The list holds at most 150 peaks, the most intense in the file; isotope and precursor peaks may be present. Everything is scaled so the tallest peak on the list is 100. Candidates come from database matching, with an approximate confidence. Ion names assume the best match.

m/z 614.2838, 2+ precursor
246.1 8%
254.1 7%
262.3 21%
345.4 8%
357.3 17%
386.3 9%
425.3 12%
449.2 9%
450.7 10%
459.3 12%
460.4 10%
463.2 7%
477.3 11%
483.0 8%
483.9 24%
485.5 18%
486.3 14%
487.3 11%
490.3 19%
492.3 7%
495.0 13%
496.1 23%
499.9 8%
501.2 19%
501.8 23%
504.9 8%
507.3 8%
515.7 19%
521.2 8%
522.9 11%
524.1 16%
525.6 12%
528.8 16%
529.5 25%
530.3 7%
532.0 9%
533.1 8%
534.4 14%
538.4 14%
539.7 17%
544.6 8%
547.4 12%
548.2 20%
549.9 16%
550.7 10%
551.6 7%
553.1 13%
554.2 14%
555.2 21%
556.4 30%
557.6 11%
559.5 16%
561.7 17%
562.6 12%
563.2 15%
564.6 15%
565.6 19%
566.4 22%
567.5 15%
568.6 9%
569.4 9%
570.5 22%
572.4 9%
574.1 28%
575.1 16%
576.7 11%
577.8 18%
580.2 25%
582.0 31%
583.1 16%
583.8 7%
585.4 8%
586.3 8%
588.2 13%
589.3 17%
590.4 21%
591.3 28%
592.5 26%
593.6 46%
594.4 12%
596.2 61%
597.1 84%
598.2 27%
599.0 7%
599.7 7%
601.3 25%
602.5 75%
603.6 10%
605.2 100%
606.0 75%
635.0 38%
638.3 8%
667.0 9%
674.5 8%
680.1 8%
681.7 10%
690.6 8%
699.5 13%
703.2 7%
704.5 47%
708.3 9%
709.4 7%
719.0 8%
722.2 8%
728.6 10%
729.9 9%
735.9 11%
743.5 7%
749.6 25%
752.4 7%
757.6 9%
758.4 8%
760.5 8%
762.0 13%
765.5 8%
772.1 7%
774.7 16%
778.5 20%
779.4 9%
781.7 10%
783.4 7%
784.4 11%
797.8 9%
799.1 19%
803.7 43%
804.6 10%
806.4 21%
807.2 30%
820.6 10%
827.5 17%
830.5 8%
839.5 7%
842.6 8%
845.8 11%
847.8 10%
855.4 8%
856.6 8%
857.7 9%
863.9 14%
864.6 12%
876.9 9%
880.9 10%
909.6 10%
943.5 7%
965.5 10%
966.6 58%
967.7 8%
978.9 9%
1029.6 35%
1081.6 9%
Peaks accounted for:
246.1 y2 +AR
345.4 y3 +V
459.3 y4 +N
590.4 y5 +M
704.5 y6 +N
803.7 y7 +V
966.6 y8 +Y
262.3 b2 +NM[+15.9949]
425.3 b3 +Y
638.3 b5 +VN
507.3 b4-NH3
752.4 b6-NH3
605.2 parent-H2O^2
804.6 y7 isotope
967.7 y8 isotope
Rank 1: NM[+15.9949]YVNMNVAR
Probability: 95%
Mods: oxidation on M2
Theoretical neutral mass: 1226.5536 Da
Error: -0.5 ppm
Explained intensity: 15%
Bonds covered: 7 of 9

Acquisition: The analysed material came from Clostridioides difficile 050-P50-2011. Conditions of this sample: material: cells (cytoplasmic proteome); genotype: wild type; treatment: low iron; dose: 0.2 µM iron; time: exponential growth phase; medium: Clostridium difficile minimal medium (CDMM). Digest: trypsin. Acquisition details: instrument LTQ Orbitrap Elite, fragmentation CID. Low-resolution MS/MS; allow 0.5 m/z on fragment masses.